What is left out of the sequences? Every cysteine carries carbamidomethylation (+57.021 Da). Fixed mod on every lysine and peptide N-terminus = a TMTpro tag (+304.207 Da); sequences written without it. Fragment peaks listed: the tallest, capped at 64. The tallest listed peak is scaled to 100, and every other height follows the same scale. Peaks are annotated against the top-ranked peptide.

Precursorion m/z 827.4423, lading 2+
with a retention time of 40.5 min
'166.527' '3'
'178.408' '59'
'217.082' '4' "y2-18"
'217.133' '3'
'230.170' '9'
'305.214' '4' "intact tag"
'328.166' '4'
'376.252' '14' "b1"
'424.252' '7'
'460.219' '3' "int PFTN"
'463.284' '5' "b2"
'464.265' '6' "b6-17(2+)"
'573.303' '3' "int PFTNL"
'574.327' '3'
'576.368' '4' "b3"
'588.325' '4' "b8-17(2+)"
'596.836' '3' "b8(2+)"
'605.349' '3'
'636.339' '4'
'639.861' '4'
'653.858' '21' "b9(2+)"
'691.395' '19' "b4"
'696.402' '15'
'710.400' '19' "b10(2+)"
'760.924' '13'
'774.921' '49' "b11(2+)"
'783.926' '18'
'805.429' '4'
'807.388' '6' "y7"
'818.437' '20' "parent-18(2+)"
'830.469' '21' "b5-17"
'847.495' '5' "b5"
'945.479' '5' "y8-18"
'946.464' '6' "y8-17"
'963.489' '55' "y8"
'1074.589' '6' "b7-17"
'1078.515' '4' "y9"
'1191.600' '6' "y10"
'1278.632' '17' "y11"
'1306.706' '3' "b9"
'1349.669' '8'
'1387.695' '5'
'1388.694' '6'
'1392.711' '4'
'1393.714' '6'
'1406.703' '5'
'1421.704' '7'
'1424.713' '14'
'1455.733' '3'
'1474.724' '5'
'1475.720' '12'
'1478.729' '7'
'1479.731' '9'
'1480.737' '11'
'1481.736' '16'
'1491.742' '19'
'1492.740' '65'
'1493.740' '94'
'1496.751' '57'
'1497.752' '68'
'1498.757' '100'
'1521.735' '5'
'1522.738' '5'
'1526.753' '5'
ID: ASLDRPFTNLES, 0.99
Theoretical neutral mass: 1652.8694 Da | Precursor error: +0.4 ppm | Share of listed intensity explained: 31% | Backbone bonds with an ion: 9 of 11 | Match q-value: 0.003 | Taxon: Homo sapiens | Precursor neutral mass: 1652.870 Da

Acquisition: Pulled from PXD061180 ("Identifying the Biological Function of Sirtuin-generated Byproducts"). The sample was prepared from Homo sapiens. Conditions of this sample: strain: HCT116; material: cell lysate; extract: soluble fraction after 48-58 °C heat gradient; multiplexed treatments: water control, O-acetyl-ADP-ribose, ADP-ribose, nicotinamide, NAD, AMP (1 mM each). The proteins had been digested by trypsin. Instrument used: Orbitrap Fusion Lumos. Fragmentation used: HCD.